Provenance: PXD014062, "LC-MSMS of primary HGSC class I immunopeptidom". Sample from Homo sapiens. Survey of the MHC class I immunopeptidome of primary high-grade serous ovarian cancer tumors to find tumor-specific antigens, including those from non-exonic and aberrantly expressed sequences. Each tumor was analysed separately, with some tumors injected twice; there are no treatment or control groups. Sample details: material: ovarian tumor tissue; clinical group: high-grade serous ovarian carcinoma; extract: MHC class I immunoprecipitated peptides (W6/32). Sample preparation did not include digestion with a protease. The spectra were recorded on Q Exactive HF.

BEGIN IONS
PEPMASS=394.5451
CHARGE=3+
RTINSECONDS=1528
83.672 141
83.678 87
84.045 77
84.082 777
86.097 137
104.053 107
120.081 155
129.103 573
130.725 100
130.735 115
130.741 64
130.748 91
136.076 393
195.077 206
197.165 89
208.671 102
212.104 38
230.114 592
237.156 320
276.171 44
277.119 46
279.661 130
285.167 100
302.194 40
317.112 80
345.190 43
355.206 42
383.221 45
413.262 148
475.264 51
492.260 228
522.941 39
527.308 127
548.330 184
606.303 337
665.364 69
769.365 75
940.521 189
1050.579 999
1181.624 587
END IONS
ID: RQKYNVRSM, 0.99
Backbone bonds with an ion: 4 of 8; Observed mass: 1180.613 Da
Peaks accounted for:
- immonium K-NH3, 84.08
- p, 1181.62
- immonium Y, 136.08
- y5, 606.30
- y4, 492.26
- b3, 413.26
- b4-H2O(2+), 279.66
- immonium M, 104.05
- b2, 285.17
- immonium Q-NH3, 84.05
- y6, 769.37